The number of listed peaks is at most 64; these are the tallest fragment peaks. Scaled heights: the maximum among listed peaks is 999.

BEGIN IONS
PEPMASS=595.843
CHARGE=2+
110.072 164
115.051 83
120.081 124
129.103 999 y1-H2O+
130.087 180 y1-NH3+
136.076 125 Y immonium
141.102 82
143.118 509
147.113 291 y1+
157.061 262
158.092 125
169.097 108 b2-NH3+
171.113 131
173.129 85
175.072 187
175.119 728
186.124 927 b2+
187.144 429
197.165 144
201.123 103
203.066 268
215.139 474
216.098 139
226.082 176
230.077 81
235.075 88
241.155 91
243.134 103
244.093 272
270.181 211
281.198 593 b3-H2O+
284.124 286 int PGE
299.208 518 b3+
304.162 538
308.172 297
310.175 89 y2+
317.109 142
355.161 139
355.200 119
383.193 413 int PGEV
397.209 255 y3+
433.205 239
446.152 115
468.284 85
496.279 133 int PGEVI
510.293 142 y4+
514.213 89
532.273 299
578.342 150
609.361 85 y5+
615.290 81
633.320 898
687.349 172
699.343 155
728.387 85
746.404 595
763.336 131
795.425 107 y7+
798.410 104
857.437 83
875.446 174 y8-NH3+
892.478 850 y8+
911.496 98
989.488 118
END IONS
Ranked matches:
1. GKLPGEVISYK [confident, 99%]
Explained intensity: 39%
Cleavages seen: 8 of 10
Neutral mass: 1189.671 Da
Residues the ladder does not order: G1-K2, G5-E6

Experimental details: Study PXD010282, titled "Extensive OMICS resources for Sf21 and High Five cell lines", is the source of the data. The study covers Spodoptera frugiperda and Trichoplusia ni. The sample: strain: Sf21; material: cells; extract: tryptic peptides, high pH reversed-phase prefractionated; method: MaxQuant Andromeda peak list, HCD FTMS. Cleaved with trypsin. The peak lists were processed by MaxQuant, which moves fragments of known charge to their 1+ m/z.